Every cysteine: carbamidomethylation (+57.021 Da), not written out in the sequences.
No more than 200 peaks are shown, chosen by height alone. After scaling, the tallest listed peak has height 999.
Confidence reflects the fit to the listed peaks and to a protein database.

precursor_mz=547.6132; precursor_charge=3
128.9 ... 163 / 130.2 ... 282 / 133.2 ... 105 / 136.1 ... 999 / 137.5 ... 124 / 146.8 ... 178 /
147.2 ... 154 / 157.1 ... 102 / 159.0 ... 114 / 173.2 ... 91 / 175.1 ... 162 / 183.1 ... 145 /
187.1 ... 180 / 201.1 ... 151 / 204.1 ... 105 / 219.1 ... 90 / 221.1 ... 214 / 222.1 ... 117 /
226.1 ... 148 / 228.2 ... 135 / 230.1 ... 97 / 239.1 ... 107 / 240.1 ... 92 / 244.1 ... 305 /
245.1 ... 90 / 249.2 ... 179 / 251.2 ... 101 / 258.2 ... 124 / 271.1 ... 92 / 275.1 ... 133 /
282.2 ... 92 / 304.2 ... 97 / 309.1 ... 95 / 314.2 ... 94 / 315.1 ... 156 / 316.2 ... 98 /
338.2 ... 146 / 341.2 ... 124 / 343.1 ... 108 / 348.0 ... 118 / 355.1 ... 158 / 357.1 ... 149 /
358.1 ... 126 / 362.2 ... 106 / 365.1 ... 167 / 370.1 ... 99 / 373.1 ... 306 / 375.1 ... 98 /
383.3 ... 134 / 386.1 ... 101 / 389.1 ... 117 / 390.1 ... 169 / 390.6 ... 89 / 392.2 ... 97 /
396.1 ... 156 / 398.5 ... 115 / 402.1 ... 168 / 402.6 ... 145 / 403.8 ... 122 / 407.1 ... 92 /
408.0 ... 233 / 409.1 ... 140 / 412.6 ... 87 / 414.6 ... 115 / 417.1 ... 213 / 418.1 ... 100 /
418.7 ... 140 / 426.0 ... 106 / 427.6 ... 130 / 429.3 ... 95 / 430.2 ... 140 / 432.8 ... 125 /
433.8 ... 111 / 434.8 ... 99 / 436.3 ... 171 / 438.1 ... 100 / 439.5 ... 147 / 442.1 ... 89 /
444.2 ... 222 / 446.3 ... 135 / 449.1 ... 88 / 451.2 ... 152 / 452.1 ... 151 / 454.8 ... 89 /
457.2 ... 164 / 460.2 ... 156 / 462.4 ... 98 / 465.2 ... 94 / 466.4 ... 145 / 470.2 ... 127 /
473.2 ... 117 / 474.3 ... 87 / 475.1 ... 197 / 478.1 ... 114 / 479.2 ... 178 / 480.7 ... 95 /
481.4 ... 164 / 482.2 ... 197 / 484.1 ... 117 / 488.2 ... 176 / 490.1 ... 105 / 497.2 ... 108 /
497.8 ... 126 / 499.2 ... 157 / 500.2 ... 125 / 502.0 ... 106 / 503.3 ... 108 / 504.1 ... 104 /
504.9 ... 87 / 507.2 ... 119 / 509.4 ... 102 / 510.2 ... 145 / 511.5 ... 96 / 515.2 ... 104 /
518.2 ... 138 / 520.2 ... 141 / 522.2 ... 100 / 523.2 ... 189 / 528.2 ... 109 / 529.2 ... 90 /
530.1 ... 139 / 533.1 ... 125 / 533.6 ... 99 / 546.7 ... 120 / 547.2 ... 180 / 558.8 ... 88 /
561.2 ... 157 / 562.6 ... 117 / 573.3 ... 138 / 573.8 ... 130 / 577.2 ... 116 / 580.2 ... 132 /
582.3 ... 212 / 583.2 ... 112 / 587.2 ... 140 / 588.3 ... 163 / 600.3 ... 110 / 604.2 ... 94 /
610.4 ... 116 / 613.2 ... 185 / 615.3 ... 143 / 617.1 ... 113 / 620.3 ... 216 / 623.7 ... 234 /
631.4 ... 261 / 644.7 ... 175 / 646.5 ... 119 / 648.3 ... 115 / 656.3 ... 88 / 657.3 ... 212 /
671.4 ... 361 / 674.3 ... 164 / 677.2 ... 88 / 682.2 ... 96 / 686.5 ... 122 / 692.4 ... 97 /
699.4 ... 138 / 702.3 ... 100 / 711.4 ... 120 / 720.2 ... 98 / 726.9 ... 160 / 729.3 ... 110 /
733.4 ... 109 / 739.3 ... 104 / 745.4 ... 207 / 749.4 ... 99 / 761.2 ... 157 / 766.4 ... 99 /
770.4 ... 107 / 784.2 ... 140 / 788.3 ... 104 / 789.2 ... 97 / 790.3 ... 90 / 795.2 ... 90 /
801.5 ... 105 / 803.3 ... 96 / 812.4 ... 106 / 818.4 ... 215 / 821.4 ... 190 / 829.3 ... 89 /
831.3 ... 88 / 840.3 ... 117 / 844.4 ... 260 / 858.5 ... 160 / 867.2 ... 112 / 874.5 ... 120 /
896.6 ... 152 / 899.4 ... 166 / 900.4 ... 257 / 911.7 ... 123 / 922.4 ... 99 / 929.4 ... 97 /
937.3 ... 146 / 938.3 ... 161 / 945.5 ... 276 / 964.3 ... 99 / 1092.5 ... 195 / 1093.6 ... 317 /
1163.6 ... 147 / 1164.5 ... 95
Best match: YGADAAFSINELNKK
P(correct): 99%
Theoretical neutral mass: 1639.8206 Da
Matched intensity: 14%
Bond coverage: 9 of 14
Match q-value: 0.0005
Protein match: Xaa-Pro aminopeptidase (Tery_4599, Q10VZ9)
Protein positions: 99-113
Protein's organism: Trichodesmium erythraeum
Neutral mass: 1639.818 Da
Stretches of unproven order: Y1-G2, A3-D4, E11-K14
Ions assigned:
ion	m/z
y1	147.2
y5	631.4
y6	745.4
y6^2	373.1
y7	858.5
y8	945.5
y8^2	473.2
y9	1092.5
y10	1163.6
y10^2	582.3
b2	221.1
b4	407.1
b5	478.1
b5-H2O	460.2
y3 or b4-H2O	389.1
imm(Y)	136.1
y10 isotope	1164.5

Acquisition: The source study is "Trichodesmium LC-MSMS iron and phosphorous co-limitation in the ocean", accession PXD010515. The biological source of the sample is Trichodesmium erythraeum IMS101. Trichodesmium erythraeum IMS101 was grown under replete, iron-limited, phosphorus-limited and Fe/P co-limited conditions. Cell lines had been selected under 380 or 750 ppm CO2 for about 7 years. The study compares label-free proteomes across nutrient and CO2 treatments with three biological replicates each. The sample: strain: IMS101. Digestion enzyme: trypsin. MS/MS acquired on Orbitrap Fusion. The fragment scans are low resolution (about ±0.5 m/z).